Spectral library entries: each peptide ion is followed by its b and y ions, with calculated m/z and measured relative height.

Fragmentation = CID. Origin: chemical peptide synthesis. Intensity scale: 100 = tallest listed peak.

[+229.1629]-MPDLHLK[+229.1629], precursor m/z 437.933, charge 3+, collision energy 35
  x=370.255 | relInt=100 | assignment=y4++
  x=376.276 | relInt=25 | assignment=y1
  x=412.220 | relInt=25 | assignment=b5++
  x=468.762 | relInt=8 | assignment=b6++
  x=476.295 | relInt=2 | assignment=y6++
  x=489.360 | relInt=53 | assignment=y2
  x=573.290 | relInt=66 | assignment=b3
  x=626.419 | relInt=1 | assignment=y3
  x=686.374 | relInt=19 | assignment=b4

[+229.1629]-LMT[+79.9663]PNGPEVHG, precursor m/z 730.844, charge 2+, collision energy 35
  x=213.098 | relInt=7 | assignment=y2
  x=312.167 | relInt=5 | assignment=y3
  x=343.254 | relInt=5 | assignment=b1
  x=403.693 | relInt=1 | assignment=y8++
  x=441.209 | relInt=1 | assignment=y4
  x=474.295 | relInt=7 | assignment=b2
  x=494.200 | relInt=4 | assignment=y9++
  x=538.262 | relInt=10 | assignment=y5
  x=559.720 | relInt=2 | assignment=y10++
  x=595.283 | relInt=16 | assignment=y6
  x=655.309 | relInt=13 | assignment=b3
  x=693.328 | relInt=48 | assignment=b10++
  x=709.326 | relInt=59 | assignment=y7
  x=752.362 | relInt=1 | assignment=b4
  x=806.379 | relInt=100 | assignment=y8
  x=866.404 | relInt=13 | assignment=b5
  x=923.426 | relInt=11 | assignment=b6
  x=987.393 | relInt=4 | assignment=y9
  x=1020.479 | relInt=2 | assignment=b7
  x=1118.434 | relInt=2 | assignment=y10
  x=1149.521 | relInt=10 | assignment=b8
  x=1248.590 | relInt=25 | assignment=b9

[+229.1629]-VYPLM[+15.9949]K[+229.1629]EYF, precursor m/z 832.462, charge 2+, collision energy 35
  x=329.150 | relInt=79 | assignment=y2
  x=458.192 | relInt=1 | assignment=y3
  x=492.302 | relInt=100 | assignment=b2
  x=586.815 | relInt=3 | assignment=y7++
  x=589.355 | relInt=5 | assignment=b3
  x=603.870 | relInt=7 | assignment=b6++
  x=668.391 | relInt=88 | assignment=b7++
  x=702.439 | relInt=15 | assignment=b4
  x=749.923 | relInt=50 | assignment=b8++
  x=815.450 | relInt=16 | assignment=y4
  x=849.474 | relInt=5 | assignment=b5
  x=962.485 | relInt=9 | assignment=y5
  x=1075.570 | relInt=4 | assignment=y6
  x=1172.622 | relInt=89 | assignment=y7
  x=1335.775 | relInt=58 | assignment=b7